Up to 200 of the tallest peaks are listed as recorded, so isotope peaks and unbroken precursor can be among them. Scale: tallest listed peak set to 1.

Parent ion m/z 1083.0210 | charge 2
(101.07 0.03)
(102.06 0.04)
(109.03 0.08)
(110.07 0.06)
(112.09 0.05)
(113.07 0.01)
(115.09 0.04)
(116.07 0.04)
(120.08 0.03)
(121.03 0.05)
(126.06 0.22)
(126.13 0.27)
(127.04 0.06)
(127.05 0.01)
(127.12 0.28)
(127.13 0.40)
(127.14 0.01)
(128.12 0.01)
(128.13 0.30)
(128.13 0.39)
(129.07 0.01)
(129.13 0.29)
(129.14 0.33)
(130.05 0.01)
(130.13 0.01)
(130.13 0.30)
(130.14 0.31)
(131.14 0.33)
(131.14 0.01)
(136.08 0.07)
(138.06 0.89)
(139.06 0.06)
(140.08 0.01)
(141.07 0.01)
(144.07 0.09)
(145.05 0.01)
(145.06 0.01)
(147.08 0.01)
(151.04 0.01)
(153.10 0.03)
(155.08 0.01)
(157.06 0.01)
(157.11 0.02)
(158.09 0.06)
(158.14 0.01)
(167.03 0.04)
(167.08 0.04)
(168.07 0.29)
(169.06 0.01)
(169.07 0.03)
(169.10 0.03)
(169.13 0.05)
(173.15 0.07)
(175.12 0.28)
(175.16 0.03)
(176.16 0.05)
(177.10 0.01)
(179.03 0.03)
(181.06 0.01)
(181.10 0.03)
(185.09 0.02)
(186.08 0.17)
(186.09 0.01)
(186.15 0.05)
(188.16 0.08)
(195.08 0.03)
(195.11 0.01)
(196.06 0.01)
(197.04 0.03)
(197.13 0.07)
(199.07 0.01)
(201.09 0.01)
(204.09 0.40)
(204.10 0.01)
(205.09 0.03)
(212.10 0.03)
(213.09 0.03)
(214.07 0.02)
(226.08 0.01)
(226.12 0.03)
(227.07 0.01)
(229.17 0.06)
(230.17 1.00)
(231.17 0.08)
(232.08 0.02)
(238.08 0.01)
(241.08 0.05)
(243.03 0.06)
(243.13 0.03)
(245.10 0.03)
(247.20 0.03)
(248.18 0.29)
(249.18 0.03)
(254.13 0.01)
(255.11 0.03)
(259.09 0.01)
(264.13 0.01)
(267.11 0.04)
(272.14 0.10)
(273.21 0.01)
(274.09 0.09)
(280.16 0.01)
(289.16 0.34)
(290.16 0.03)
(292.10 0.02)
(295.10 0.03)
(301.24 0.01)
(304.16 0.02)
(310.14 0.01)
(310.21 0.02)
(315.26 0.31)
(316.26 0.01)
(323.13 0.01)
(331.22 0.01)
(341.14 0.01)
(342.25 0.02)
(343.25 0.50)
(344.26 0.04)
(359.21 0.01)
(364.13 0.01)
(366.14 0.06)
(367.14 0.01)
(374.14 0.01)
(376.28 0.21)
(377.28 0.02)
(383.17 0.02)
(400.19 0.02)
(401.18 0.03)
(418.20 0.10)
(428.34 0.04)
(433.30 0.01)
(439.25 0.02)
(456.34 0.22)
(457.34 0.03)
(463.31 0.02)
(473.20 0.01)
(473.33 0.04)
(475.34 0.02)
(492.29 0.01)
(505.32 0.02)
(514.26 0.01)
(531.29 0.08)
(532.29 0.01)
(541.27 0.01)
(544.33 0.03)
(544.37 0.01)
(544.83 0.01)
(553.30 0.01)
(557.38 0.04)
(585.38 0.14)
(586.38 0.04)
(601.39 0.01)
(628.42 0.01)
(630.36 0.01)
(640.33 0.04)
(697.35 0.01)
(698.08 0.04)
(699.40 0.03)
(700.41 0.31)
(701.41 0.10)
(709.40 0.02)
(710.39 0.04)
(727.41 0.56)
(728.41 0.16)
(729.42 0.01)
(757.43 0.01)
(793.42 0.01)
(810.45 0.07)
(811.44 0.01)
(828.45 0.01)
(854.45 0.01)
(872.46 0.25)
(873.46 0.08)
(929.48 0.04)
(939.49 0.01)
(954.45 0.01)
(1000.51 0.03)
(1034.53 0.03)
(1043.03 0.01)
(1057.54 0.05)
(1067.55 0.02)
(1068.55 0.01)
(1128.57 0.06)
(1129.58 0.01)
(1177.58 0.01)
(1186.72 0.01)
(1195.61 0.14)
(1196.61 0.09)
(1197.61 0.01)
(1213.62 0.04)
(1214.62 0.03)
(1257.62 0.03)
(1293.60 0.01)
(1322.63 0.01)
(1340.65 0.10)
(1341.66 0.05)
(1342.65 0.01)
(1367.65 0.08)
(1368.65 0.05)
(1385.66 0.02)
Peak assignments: y1 +R (175.12), y2 +N (289.16), y3 +E (418.20), y4 +I (531.29), y5 +V (630.36), y6 +P (727.41), b1 +(tmt)-I (343.25), b2 +I (456.34), b3 +E (585.38), b4 +D (700.41), b5 +G (757.43), b6 +D (872.46), b7 +G (929.48), b8 +A (1000.51), b9 +G (1057.54), b10 +A (1128.57), b11 +E (1257.62), y1-H2O (157.11), y1-NH3 (158.09), y2-NH3 (272.14), y3-H2O (400.19), y3-NH3 (401.18), y4-NH3 (514.26), y6-H2O (709.40), y6-NH3 (710.39), y7-H3PO4 (810.45), y8-H3PO4 (939.49), y10-H3PO4 (1067.55), y12-H3PO4 (1195.61), y14-H3PO4 (1367.65), b6-H2O (854.45), b12-H3PO4 (1340.65), a1 (315.26), a2 (428.34), a3 (557.38), int(GA-CO) (101.07), int(GA) (129.07), int(PV-CO) (169.13), int(GAG) (186.09), int(PV) (197.13), int(AE) (201.09), int(IE) (243.13), int(PVI) (310.21), int(PVIE) (439.25), int(PVIEN) (553.30), E immonium (102.06), R-NH3 immonium (112.09), intact tag (230.17), reporter ion (126.13), reporter ion (127.12), reporter ion (127.13), reporter ion (127.14), reporter ion (128.12), reporter ion (128.13), reporter ion (128.13), reporter ion (129.13), reporter ion (129.14), reporter ion (130.13), reporter ion (130.13), reporter ion (130.14), reporter ion (131.14), reporter ion (131.14), intact tag+i (231.17), y2+i (290.16), a1+i (316.26), b1+i (344.26), b2+i (457.34), y4+i (532.29), b3+i (586.38), b4+i (701.41), y6+i (728.41), y6+2i (729.42), y7-H3PO4+i (811.44), b6+i (873.46), y10-H3PO4+i (1068.55), b10+i (1129.58), y12-H3PO4+i (1196.61), y12-H3PO4+2i (1197.61), b12-H3PO4+i (1341.66), b12-H3PO4+2i (1342.65), y14-H3PO4+i (1368.65)
Assignment: (tmt)-IIEDGDGAGAET(ph)PVIENR
Confidence: firm
Mods: a TMT 6/10/11-plex tag on the N-terminus and phosphorylation on T12
Theoretical neutral mass: 2164.0252 Da
Precursor error: +1.0 ppm
Explained intensity: 64%
Bond coverage: 17 of 17
Observed mass: 2164.027 Da
Stretches of unproven order: none

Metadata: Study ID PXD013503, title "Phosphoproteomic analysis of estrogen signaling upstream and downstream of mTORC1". Source organism: Homo sapiens. The sample: strain: MCF-7; material: cells; mixed conditions: estrogen; estrogen plus rapamycin. Recorded on Q Exactive.